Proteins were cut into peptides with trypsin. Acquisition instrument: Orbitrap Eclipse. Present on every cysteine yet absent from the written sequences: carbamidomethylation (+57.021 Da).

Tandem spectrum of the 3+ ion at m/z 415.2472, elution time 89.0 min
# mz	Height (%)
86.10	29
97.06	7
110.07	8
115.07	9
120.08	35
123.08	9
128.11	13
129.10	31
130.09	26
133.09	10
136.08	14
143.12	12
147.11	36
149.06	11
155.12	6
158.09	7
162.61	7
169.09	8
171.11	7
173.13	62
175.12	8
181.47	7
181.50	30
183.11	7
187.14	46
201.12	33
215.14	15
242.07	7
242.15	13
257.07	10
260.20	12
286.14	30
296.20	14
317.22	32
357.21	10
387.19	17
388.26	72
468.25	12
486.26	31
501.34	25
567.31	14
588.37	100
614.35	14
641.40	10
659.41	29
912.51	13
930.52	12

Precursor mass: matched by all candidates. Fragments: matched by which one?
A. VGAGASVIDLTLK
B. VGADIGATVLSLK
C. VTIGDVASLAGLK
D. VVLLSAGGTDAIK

(C)

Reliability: 0.99
Peak identities: 588.37 is y6, 388.26 is y4, 173.13 is a2, 187.14 is int(TI-28), 147.11 is y1, 201.12 is b2, 317.22 is y3, 486.26 is b5, 129.10 is y1-18, 286.14 is int(IGD), 659.41 is y7, 86.10 is imm L/I, 130.09 is y1-17, 501.34 is y5, 387.19 is int(TIGD), 215.14 is int(TI), 567.31 is b6-18, 296.20 is b3-18, 912.51 is y10-18, 242.15 is int(LAG), 468.25 is b5-18, 260.20 is y2, 143.12 is int(IG-28), 930.52 is y10, 641.40 is y7-18, 171.11 is int(IG), 183.11 is b2-18